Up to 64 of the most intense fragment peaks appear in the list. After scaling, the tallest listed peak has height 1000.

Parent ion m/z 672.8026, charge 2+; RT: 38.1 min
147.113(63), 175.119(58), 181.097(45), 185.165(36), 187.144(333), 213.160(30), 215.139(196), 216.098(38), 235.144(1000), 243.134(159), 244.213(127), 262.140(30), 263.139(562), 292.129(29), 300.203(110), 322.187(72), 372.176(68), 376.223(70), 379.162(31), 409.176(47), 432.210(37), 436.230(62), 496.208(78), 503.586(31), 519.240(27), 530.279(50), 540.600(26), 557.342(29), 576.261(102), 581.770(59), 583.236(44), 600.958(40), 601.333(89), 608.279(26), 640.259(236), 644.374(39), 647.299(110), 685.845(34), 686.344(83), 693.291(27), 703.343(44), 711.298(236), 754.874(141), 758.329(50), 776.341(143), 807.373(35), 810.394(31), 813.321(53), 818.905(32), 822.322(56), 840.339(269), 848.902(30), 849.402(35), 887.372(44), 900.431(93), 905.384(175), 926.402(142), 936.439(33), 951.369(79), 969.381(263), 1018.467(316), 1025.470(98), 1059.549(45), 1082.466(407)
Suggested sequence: YVLEEAGSSM(ox)DK, high, 99%
Elemental formula: C56H89N13O23S
Monoisotopic mass: 1343.5915 Da
Explained intensity: 69%
From protein: Endoribonuclease L-PSP, putative (EHI_087570, C4LXT9)
Residues the ladder does not order: Y1-V2
What each peak is:
ion	m/z
y1	147.113
int VL-CO	185.165
int VL	213.160
int LE-CO	215.139
int AGS	216.098
a2	235.144
int LE	243.134
y2	262.140
b2	263.139
int LEE	372.176
b3	376.223
y3	409.176
y4-CH4SO	432.210
y4	496.208
y5-CH4SO	519.240
y6-CH4SO	576.261
y5	583.236
y6	640.259
y7-CH4SO	647.299
y7-H2O	693.291
y7	711.298
y8-CH4SO	776.341
y8-H2O	822.322
y8	840.339
b8	849.402
y9-CH4SO	905.384
b9	936.439
y9-H2O	951.369
y9	969.381
y10-CH4SO	1018.467
y10	1082.466

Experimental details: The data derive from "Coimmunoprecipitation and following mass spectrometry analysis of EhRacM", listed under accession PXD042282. Organism of origin: Entamoeba histolytica HM-1:IMSS. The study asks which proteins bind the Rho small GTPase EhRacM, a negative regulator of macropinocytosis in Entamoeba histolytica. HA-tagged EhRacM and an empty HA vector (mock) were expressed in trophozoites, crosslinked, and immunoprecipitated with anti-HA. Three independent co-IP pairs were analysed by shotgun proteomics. Sample conditions: strain: HM-1:IMSS; material: trophozoites; genotype: empty vector (pEhEx-HA mock); treatment: DSP crosslinking; medium: BIS medium; extract: anti-HA co-immunoprecipitation eluate. The digesting enzyme was trypsin. The instrument in this experiment was Orbitrap Fusion Lumos.